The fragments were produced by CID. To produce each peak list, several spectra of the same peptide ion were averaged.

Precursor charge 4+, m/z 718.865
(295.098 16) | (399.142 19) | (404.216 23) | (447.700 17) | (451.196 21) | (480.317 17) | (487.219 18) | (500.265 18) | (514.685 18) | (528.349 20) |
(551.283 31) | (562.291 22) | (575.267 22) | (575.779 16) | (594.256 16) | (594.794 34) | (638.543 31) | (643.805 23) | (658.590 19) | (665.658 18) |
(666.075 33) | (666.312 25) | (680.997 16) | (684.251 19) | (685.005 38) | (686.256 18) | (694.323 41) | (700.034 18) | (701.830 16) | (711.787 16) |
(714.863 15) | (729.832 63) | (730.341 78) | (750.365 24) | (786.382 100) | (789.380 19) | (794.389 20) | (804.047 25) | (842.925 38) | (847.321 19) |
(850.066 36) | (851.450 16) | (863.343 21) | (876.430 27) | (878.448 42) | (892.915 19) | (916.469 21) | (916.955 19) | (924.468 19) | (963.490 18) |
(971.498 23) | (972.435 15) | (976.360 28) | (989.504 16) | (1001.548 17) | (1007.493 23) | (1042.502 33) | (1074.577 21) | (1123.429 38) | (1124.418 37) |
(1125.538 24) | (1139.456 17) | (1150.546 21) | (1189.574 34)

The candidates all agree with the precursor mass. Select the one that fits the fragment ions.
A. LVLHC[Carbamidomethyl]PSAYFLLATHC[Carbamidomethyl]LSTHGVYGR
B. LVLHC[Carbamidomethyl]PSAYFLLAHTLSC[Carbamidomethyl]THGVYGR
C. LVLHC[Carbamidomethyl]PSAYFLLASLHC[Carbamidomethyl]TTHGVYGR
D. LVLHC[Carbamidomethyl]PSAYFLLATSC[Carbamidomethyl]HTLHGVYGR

Answer: A (LVLHC[Carbamidomethyl]PSAYFLLATHC[Carbamidomethyl]LSTHGVYGR).

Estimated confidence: 99%
Annotation: 399.142 (int. THC[Carbamidomethyl]); 404.216 (b(7)²⁺); 551.283 (y(5)); 562.291 (y(15)³⁺); 575.267 (y(10)²⁺); 594.794 (b(10)²⁺); 643.805 (y(11)²⁺); 665.658 (y(17)³⁺); 666.312 (b(17)³⁺); 694.323 (y(12)²⁺); 729.832 (y(13)²⁺); 730.341 (y(13)²⁺+i); 786.382 (y(14)²⁺); 789.380 (y(7)); 804.047 (y(21)³⁺); 842.925 (y(15)²⁺); 876.430 (y(8)); 878.448 (b(8)); 916.469 (y(16)²⁺); 916.955 (y(16)²⁺+i); 971.498 (y(9)-H2O); 989.504 (y(9)); 1042.502 (b(18)²⁺); 1125.538 (y(20)²⁺)